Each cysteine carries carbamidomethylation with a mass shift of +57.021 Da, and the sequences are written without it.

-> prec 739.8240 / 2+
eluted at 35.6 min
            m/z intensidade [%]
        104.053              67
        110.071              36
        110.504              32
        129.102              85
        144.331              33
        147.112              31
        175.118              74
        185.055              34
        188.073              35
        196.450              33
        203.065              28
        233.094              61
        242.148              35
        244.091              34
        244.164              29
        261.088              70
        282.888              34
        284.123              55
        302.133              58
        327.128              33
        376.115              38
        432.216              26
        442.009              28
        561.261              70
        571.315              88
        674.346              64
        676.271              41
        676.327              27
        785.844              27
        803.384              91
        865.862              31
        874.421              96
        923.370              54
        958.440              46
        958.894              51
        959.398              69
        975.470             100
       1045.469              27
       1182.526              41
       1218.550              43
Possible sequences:
- MEDQTAEIEQER (confidence 0.99)
Monoisotopic mass: 1477.6355 Da | Backbone bonds with an ion: 9 of 11 | Protein match: AIG1-type G domain-containing protein (A0A671UBE0) | Position in protein: 730-741 | Species: Sparus aurata | Observed mass: 1477.633 Da
Peak assignments: 975.470: y8, 874.421: y7, 803.384: y6, 175.118: y1, 261.088: b2, 561.261: y4, 104.053: imm M, 674.346: y5, 233.094: a2, 302.133: int(TAE), 284.123: int(TAE-H2O), 958.440: y8-NH3, 1218.550: y10, 376.115: b3, 244.091: int(DQ), 432.216: y3

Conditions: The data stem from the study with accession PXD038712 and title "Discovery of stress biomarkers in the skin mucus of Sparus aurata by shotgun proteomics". Source organism: Sparus aurata. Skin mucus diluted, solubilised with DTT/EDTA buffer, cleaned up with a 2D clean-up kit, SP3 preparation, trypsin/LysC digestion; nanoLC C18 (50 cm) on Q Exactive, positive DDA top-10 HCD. Protease for the digest: trypsin. Measured on Q Exactive.